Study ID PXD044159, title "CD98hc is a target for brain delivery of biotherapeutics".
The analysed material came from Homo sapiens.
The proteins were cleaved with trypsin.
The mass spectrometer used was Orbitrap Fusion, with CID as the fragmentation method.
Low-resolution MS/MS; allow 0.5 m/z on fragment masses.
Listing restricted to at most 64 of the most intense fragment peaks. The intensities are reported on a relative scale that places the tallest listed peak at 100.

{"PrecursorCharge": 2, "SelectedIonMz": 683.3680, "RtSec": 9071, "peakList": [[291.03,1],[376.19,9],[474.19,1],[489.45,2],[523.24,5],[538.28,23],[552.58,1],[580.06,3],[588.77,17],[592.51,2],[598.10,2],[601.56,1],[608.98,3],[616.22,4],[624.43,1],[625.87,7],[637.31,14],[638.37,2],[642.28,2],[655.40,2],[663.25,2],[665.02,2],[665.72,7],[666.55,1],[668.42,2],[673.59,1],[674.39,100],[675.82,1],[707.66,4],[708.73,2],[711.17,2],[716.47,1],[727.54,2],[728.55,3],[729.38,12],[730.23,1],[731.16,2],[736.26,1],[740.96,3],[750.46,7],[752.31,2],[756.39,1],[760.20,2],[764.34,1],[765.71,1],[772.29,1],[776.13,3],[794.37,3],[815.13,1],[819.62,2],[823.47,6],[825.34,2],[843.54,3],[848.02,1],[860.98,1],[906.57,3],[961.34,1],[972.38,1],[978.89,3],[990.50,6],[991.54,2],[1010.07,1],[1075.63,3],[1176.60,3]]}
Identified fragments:
376.19 → y1 +K(tmt)
523.24 → y2 +F
637.31 → y3 +N
750.46 → y4 +L
1075.63 → y7 +PDL
538.28 → y7 2+
1176.60 → y8 +T
588.77 → y8 2+
616.22 → b5
729.38 → b6 +L
843.54 → b7 +N
990.50 → b8 +F
825.34 → b7-H2O
674.39 → parent-H2O 2+
638.37 → y3 iso1
730.23 → b6 iso1
991.54 → b8 iso1
Rank 1: (ac)-M(ox)TPDLLNFK(tmt)
Certainty: 99%
Runners-up: -
Mods: acetylation on the N-terminus, oxidation on M1 and a TMT 6/10/11-plex tag on K9
Elemental formula: C59[13C]4H101N12[15N]O18S
Calculated monoisotopic mass: 1364.7213 Da
Precursor error: +0.1 ppm
Intensity explained: 68%
Cleavages seen: 6 of 8
Measured neutral mass: 1364.721 Da
Residues whose order the peaks leave open: P3-L5